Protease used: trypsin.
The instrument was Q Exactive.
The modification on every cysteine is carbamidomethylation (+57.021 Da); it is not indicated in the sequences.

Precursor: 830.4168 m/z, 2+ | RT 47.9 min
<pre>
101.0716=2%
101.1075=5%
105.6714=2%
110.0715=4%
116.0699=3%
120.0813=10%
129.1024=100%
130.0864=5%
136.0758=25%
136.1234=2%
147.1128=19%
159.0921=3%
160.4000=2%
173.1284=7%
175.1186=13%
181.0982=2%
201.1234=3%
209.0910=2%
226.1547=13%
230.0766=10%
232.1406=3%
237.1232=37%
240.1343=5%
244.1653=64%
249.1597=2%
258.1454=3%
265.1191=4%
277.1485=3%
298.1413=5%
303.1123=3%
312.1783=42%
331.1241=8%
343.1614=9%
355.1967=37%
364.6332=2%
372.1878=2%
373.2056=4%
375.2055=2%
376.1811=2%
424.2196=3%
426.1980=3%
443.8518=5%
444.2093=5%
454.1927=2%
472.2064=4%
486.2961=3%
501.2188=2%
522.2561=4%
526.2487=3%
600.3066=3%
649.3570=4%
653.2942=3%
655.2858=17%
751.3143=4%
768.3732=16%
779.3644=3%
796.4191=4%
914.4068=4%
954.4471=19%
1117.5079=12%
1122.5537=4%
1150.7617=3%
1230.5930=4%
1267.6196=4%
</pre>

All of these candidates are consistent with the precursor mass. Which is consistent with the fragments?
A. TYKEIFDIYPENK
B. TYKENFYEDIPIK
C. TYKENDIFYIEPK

The answer is C, TYKENDIFYIEPK. How many b and y ions match? 4 for A, 4 for B and 10 for C.

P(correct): 99%
Annotation: 101.1075 imm. K, 120.0813 imm. F, 129.1024 y1-H2O, 130.0864 y1-NH3, 136.0758 imm. Y, 147.1128 y1, 226.1547 y2-H2O, 237.1232 a2, 244.1653 y2, 265.1191 b2, 343.1614 int(NDI), 355.1967 y3-H2O, 372.1878 int(KEN), 373.2056 y3, 375.2055 b3-H2O, 376.1811 b3-NH3, 424.2196 int(IFY), 472.2064 int(ENDI), 486.2961 y4, 522.2561 b4, 649.3570 y5, 751.3143 b6, 796.4191 y6, 1267.6196 y10